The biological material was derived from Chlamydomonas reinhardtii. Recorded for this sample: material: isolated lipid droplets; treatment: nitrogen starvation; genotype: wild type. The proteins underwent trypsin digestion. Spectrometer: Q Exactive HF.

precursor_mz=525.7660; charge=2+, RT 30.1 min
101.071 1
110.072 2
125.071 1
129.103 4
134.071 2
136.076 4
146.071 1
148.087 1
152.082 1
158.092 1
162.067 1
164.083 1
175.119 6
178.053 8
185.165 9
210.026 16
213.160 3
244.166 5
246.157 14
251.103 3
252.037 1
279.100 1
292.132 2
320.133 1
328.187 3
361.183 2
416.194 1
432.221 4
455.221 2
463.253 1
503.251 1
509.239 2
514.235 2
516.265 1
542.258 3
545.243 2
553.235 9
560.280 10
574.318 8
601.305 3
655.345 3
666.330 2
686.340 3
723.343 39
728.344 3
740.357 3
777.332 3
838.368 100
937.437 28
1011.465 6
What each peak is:
m/z 175.119: y1
m/z 246.157: y2
m/z 361.183: y3
m/z 432.221: y4
m/z 560.280: y5
m/z 723.343: y6
m/z 838.368: y7
m/z 937.437: y8
m/z 213.160: b2
m/z 328.187: b3
m/z 158.092: y1-NH3
m/z 601.305: b5-H2O
m/z 185.165: a2
m/z 251.103: int DY-CO
m/z 279.100: int DY
m/z 292.132: int YQ
m/z 101.071: Imm-Q
m/z 136.076: Imm-Y
Top candidate: IVDYQADAR, probability 99%
PTMs: none; Theoretical neutral mass: 1049.5142 Da; Precursor mass error: +3.1 ppm; Share of listed intensity explained: 70%; Bond coverage: 8 of 8; Protein match: SURF1-like protein (CHLRE_16g664700v5, A8JF96); Protein positions: 370-378; Neutral mass: 1049.517 Da